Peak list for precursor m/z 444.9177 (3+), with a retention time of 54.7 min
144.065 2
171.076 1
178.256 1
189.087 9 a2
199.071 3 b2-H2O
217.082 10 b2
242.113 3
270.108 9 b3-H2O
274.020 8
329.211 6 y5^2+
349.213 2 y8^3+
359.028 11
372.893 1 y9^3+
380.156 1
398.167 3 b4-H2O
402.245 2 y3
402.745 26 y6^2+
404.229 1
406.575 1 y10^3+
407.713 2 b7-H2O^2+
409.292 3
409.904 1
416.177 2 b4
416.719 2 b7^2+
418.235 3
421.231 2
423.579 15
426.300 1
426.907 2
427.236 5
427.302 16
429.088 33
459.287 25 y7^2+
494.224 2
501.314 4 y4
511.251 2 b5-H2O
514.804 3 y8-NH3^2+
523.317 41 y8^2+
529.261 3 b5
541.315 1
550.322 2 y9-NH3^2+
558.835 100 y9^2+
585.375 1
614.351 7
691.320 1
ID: DTAQIFRVNLR
Chance of being right: 0.99
PTMs: none
Elemental formula: C58H97N19O17
Calculated monoisotopic mass: 1331.7310 Da
Intensity explained: 68%
Protein: HLA class I histocompatibility antigen, alpha chain E (HLA-E, P13747)

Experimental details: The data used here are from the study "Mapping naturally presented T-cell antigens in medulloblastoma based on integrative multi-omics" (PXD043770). Sample organism: Homo sapiens. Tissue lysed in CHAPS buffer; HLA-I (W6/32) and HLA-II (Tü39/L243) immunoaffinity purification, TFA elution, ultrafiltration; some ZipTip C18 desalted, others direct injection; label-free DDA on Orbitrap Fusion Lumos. The sample: material: brain tumor tissue; clinical group: medulloblastoma; extract: HLA class I immunoprecipitation (W6/32). No protease was used to prepare these peptides. Measured on Orbitrap Fusion Lumos (CID).